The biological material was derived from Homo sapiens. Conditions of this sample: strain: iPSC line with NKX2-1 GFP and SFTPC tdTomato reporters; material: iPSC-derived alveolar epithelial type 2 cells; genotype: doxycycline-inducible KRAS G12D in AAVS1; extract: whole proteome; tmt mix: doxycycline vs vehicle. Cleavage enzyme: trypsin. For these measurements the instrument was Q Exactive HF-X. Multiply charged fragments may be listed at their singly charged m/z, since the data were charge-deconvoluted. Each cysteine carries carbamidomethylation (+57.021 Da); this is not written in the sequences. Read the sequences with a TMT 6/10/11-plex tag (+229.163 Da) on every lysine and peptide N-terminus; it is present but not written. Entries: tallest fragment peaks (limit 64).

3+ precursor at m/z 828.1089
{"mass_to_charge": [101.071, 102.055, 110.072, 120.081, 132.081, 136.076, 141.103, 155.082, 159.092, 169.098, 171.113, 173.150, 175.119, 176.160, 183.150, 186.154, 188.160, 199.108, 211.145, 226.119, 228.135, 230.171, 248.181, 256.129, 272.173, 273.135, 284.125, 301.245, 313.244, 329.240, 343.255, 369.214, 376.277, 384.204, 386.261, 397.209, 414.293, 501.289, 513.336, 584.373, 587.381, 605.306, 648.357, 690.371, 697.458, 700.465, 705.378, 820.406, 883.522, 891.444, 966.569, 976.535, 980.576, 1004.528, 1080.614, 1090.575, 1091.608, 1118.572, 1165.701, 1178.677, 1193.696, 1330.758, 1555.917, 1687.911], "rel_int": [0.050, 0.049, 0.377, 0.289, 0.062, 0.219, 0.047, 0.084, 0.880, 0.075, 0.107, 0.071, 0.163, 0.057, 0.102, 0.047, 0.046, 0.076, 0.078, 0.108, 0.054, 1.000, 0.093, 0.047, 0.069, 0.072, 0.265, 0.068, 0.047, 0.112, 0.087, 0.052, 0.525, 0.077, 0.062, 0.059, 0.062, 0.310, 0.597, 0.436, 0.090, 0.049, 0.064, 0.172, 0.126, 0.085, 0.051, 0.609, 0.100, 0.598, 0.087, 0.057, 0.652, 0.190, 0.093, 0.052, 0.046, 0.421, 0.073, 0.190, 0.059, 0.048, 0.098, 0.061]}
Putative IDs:
1. VGDFGDAINWPTPGEIAHK (high)
Modified residues: only the fixed ones | Molecular formula: C108[13C]8H174N26[15N]2O32 | Calculated monoisotopic mass: 2481.3058 Da | Mass error: -0.4 ppm | Share of listed intensity explained: 77% | Cleavages seen: 16 of 18 | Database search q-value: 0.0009 | Species: Homo sapiens | Observed mass: 2481.305 Da
Marked peaks: 230.171 (cleaved tag); 159.092 (immonium W); 980.576 (y7); 820.406 (b6); 891.444 (b7); 513.336 (y2); 376.277 (y1); 584.373 (y3); 1118.572 (b9); 110.072 (immonium H); 501.289 (b3); 120.081 (immonium F); 284.125 (internal PGE); 1178.677 (y9); 1004.528 (b8); 697.458 (y4); 329.240 (b1); 171.113 (internal PT-CO); 883.522 (y6); 155.082 (internal PG); 199.108 (internal PT); 301.245 (a1); 648.357 (b4); 386.261 (b2); 397.209 (internal PGEI); 976.535 (a8); 228.135 (internal IN); 1090.575 (a9); 705.378 (b5); 605.306 (internal PGEIAH); 102.055 (immonium E); 256.129 (internal TPG)